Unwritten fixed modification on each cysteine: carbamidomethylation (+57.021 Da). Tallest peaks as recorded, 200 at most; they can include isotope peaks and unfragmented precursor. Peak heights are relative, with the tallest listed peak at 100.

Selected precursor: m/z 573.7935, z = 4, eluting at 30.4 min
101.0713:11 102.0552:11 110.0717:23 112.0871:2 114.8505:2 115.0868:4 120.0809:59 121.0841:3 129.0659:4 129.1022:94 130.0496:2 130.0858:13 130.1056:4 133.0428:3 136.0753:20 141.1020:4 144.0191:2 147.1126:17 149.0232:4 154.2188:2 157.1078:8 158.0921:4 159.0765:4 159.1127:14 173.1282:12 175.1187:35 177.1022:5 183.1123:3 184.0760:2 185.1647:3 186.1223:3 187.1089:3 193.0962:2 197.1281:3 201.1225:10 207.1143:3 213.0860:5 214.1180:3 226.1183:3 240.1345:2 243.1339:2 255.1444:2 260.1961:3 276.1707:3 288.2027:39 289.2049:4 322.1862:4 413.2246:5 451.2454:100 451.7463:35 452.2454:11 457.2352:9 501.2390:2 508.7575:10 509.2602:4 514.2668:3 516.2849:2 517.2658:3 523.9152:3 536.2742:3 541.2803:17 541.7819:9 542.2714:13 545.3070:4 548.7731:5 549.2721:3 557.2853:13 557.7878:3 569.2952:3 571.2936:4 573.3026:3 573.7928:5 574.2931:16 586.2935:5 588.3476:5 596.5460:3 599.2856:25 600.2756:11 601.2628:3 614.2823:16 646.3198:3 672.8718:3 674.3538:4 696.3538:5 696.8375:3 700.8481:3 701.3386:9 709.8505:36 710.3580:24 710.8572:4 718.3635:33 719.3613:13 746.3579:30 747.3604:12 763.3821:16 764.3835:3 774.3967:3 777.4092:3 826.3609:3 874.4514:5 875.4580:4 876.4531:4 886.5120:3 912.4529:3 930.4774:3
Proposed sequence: RQQEGFKGTFPDAREQEIR
How sure: 99%
Formula: C98H154N32O32
Calculated mass: 2291.1407 Da
Precursor error: +1.8 ppm
Cleavages seen: 12 of 18
Neutral mass: 2291.145 Da
Order not fixed by the main ion series: R1-Q3, G8-F10, A13-R14, Q16-E17
Peak assignments: 451.2454 y7²⁺, 120.0809 immonium F, 288.2027 y2, 709.8505 y12²⁺, 175.1187 y1, 451.7463 y7²⁺ isotope, 718.3635 a6, 746.3579 b6, 599.2856 b5, 710.3580 y12²⁺ isotope, 557.2853 y9²⁺, 719.3613 a6 isotope, 542.2714 b4, 747.3604 b6 isotope, 102.0552 immonium E, 101.0713 immonium Q, 452.2454 y7²⁺ 2nd isotope, 508.7575 y8²⁺, 701.3386 y12-NH3²⁺, 457.2352 b8-H2O²⁺, 157.1078 y1-H2O, 548.7731 y9-NH3²⁺, 213.0860 int. PD, 874.4514 b7, 413.2246 b3, 573.7928 precursor⁴⁺, 571.2936 a5, 289.2049 y2 isotope, 875.4580 b7 isotope, 710.8572 y12²⁺ 2nd isotope, 159.0765 int. GT, 545.3070 y4, 158.0921 y1-NH3, 509.2602 y8²⁺ isotope, 674.3538 y5, 569.2952 precursor-H2O⁴⁺, 186.1223 int. KG, 700.8481 y12-H2O²⁺, 549.2721 y9-NH3²⁺ isotope, 557.7878 y9²⁺ isotope, 276.1707 int. FK, 207.1143 b3²⁺, 121.0841 immonium F isotope, 112.0871 immonium R-NH3, 243.1339 int. EI

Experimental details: The sample under study is from Homo sapiens. Sample conditions: material: primary fibroblasts; treatment: untreated control; extract: nuclear protein fraction; method: LC-MS/MS Q Exactive, data-dependent, label-free. Proteins were proteolysed with trypsin. Fragmentation type: HCD.